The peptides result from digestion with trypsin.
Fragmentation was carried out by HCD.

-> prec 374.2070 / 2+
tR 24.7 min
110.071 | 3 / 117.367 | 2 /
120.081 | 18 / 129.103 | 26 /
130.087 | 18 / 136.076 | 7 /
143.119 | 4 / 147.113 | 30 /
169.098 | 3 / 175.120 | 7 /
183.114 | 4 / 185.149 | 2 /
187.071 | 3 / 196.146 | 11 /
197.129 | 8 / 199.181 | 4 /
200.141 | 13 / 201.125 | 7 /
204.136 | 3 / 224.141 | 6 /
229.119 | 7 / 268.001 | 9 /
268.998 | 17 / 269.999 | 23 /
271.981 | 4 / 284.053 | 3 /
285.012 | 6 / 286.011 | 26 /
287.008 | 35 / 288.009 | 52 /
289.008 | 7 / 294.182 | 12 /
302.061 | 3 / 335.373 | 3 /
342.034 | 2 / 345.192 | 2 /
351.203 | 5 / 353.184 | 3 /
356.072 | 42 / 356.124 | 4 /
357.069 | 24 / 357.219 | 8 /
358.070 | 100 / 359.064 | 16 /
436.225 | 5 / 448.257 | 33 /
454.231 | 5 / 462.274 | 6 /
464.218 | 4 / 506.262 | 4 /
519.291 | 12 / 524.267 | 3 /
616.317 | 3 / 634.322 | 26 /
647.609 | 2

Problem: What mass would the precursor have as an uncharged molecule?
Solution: Evaluating 2 × (m/z − 1.00728) gives 746.399 Da.

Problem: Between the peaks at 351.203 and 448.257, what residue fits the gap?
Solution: The difference is 97.054, which corresponds to proline (P), residue mass 97.053.

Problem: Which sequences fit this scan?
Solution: IDAPGFK
P(correct): 99%

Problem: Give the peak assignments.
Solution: y4 (448.257); y1 (147.113); y1-H2O (129.103); y6 (634.322); immonium F (120.081); y1-NH3 (130.087); y5 (519.291); y2 (294.182); b2 (229.119); a2 (201.125); b5-H2O (436.225); b5 (454.231); y3 (351.203); y6-H2O (616.317)

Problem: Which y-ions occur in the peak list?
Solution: y1, y2, y3, y4, y5 and y6.

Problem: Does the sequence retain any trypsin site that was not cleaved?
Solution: Missed cleavages: none.

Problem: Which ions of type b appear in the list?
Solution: b2 and b5.